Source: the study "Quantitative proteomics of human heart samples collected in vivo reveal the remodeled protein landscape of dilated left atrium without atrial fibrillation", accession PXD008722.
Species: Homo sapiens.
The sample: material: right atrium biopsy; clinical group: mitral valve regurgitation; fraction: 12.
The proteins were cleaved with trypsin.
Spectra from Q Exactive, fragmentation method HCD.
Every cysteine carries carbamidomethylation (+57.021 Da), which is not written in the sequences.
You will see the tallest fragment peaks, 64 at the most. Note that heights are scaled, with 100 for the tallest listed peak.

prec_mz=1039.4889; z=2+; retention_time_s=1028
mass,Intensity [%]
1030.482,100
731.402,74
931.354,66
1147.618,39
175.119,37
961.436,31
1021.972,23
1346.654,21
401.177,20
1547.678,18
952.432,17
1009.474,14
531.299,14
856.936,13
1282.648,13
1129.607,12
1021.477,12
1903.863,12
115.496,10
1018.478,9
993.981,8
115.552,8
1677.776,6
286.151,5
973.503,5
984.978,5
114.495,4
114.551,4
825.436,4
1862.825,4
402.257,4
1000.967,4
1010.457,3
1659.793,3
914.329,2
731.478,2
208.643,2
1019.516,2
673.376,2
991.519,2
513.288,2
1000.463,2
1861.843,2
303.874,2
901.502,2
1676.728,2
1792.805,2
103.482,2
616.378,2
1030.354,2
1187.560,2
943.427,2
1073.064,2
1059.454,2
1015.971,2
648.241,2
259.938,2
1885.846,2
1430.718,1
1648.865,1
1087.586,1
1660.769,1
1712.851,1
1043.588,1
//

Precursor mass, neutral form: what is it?
2076.963 Da. Working: subtract the proton mass 1.00728 from the m/z, then multiply by 2.

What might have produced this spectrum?
1) REDCSPADKPYIDEARR | 0.99

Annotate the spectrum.
1030.48 prec-H2O^2+, 931.35 b8, 1147.62 y9, 175.12 y1, 961.44 y16^2+, 401.18 b3, 1547.68 b13, 952.43 b16^2+, 531.30 y4, 1129.61 y9-H2O, 1903.86 b16, 286.15 b2, 402.26 y3, 1659.79 y14-H2O, 914.33 b8-NH3, 1019.52 y8, 513.29 y4-H2O, 1676.73 b14, 943.43 b16-H2O^2+, 1059.45 b9, 648.24 b5, 1885.85 b16-H2O, 1660.77 y14-NH3

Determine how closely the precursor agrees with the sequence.
The m/z should be 1039.4896 in theory, so the error is -0.7 ppm.

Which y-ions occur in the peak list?
y1, y3, y4, y8, y9 and y16.

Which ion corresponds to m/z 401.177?
Identity of m/z 401.177: b3 - the first 3 residues (RED), charge 1+.

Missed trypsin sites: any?
The missed-cleavage count is 2, with no cut after R1 and R16.